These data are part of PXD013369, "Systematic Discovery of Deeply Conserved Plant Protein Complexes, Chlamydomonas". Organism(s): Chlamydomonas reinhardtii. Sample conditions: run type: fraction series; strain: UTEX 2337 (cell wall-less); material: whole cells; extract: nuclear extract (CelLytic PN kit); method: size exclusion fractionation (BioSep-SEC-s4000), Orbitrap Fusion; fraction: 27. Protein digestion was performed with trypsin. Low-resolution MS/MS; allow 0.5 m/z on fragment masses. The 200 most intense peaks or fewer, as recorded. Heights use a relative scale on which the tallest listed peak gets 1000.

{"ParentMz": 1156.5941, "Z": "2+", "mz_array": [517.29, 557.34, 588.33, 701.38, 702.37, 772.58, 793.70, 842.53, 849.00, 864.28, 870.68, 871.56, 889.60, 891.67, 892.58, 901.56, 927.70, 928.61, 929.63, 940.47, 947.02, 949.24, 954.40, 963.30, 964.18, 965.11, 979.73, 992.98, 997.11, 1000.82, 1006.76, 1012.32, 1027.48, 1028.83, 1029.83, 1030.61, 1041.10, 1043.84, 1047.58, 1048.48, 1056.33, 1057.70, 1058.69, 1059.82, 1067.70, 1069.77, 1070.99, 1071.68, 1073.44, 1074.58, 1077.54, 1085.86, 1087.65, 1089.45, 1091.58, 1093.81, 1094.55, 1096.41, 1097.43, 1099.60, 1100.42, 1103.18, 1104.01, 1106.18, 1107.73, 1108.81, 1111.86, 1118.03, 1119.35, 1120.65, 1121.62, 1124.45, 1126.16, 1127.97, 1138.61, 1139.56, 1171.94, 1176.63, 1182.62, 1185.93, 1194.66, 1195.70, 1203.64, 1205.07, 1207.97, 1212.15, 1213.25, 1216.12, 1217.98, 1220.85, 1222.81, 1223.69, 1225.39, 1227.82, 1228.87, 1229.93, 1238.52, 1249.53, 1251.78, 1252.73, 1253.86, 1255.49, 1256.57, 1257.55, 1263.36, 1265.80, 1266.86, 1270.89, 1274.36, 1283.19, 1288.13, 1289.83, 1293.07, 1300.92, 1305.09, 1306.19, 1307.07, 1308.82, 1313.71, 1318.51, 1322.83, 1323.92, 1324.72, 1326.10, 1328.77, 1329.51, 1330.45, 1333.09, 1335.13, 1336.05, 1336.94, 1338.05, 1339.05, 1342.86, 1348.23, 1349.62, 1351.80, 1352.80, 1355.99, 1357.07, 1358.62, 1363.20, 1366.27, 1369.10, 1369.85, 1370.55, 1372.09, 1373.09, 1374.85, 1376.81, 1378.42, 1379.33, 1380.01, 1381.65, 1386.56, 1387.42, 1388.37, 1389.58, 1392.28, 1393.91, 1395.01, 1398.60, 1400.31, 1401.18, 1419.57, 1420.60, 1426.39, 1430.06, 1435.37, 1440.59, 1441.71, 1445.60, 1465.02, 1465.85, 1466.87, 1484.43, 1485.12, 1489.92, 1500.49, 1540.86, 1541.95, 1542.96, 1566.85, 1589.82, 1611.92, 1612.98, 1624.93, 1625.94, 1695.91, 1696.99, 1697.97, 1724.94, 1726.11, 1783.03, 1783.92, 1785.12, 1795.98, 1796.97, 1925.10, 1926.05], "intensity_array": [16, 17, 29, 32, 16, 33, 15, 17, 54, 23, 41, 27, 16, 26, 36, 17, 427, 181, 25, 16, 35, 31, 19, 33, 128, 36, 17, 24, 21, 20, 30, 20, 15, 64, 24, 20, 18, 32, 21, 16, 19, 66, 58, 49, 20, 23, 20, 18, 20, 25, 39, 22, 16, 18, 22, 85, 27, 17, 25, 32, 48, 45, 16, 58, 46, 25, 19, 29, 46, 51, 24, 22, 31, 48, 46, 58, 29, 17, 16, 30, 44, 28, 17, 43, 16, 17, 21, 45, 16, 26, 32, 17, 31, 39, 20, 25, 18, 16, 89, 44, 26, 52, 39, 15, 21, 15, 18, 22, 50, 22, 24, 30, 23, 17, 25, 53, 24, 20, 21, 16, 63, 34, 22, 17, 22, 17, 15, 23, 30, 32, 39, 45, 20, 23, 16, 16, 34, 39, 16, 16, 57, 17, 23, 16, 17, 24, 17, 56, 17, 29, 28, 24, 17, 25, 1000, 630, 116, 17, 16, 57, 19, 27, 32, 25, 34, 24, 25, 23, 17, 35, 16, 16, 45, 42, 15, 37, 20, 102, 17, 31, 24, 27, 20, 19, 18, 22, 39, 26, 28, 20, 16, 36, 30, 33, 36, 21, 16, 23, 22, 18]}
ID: MTALLSAC[Carbamidomethyl]AAAGHGEVALAELQK (fairly high)
Chemical formula: C98H166N28O32S2
Calculated monoisotopic mass: 2311.1664 Da
Precursor mass error: +3.1 ppm
Backbone bonds with an ion: 11 of 22
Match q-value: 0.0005
Taxon: Chlamydomonas reinhardtii
Order not shown by the fragments: M1-L5, C8-A9, G14-V16, A17-L18, A19-E20, L21-K23
Interpreted peaks:
mz,ion
772.58,y_7
1057.70,y_10
1194.66,y_11
1195.70,y_11 iso1
1251.78,y_12
1252.73,y_12 iso1
1322.83,y_13
1323.92,y_13 iso1
1376.81,y_14-NH3
1393.91,y_14
1395.01,y_14 iso1
1540.86,b_16
1541.95,b_16 iso1
1624.93,y_16
1625.94,y_16 iso1
1695.91,y_17
1696.99,y_17 iso1
1724.94,b_18
1726.11,b_18 iso1
1783.03,y_18
1783.92,y_18 iso1
1925.10,b_20
1926.05,b_20 iso1